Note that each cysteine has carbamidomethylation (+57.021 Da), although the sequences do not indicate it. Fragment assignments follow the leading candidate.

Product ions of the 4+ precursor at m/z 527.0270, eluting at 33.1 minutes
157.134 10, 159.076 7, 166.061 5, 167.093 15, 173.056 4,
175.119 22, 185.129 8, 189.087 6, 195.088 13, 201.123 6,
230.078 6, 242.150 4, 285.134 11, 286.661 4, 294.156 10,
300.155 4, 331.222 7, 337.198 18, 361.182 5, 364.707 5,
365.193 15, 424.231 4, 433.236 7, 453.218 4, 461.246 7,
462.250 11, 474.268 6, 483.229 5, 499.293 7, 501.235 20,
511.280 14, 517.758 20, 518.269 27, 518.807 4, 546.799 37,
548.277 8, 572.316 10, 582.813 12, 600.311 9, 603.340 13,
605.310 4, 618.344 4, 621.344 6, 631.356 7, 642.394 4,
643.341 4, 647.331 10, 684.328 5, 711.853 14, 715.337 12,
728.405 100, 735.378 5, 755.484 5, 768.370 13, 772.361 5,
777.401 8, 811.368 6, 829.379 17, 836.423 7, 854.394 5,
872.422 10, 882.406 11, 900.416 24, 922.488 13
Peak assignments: y1 175.119, y5 461.246, y6 518.269, y7 631.356, y8 728.405, y8++ 364.707, y9++ 433.236, y10 922.488, y11++ 511.280, y12++ 546.799, y13++ 603.340, b5 600.311, b6 715.337, b7 772.361, b8 829.379, b9 900.416, y9-H2O++ 424.231, b4-H2O 483.229, b8-H2O 811.368, b9-H2O 882.406, a5 572.316, a9 872.422, AI-CO internal 157.134, AS internal 159.076, GH-CO internal 167.093, N[Deamidated]G internal 173.056, AI internal 185.129, GH internal 195.088, N[Deamidated]GG internal 230.078, GAI internal 242.150, VGH internal 294.156, AVGH internal 365.193
Top candidate: ERTNVN[Deamidated]GGAIAVGHPLGASGAR
Match confidence: firm, 98%
Modified residues: deamidation on N6; Molecular formula: C87H145N31O30; Monoisotopic mass: 2104.0774 Da; Explained intensity: 65%; Backbone bonds with an ion: 14 of 21; Neutral mass: 2104.079 Da; Order not fixed by the main ion series: E1-V5, A18-A21

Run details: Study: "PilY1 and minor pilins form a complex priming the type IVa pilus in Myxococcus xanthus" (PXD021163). Sample source (organism): Myxococcus xanthus DK 1622. The sample: strain: DK1622 derivative. Protein cleavage by trypsin. MS used: Q Exactive.